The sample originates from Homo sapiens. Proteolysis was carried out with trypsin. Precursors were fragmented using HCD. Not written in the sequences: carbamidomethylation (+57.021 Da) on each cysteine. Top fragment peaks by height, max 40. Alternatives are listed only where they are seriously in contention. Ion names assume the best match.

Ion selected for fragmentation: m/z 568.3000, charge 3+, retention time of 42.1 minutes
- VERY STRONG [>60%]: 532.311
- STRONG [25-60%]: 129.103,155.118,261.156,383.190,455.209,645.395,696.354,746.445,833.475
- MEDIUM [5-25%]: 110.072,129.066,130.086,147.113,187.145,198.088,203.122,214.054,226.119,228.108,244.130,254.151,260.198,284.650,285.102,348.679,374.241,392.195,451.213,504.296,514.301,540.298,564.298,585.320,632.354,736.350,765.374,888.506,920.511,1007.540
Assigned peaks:
110.072 immonium H
129.103 y(1)-H2O
130.086 y(1)-NH3
147.113 y(1)
228.108 b(4)(2+)
244.130 y(2)-NH3
261.156 y(2)
284.650 b(5)(2+)
285.102 b(2)
348.679 b(6)(2+)
374.241 y(3)
383.190 b(7)-H2O(2+)
392.195 b(7)(2+)
455.209 b(4)
504.296 b(5)-CH4SO
514.301 y(5)-H2O
532.311 y(5)
632.354 b(6)-CH4SO
645.395 y(6)
696.354 b(6)
746.445 y(7)
765.374 b(7)-H2O
833.475 y(8)
920.511 y(9)
1007.540 y(10)
Candidate peptides:
- HM(+15.99)IGLQSSSTLGTLNK: 0.99
Modifications: oxidation on M2
Calculated mass: 1701.8720 Da
Share of listed intensity explained: 73%
Cleavages seen: 12 of 15
Stretches of unproven order: H1-M2, I3-G4, G12-T13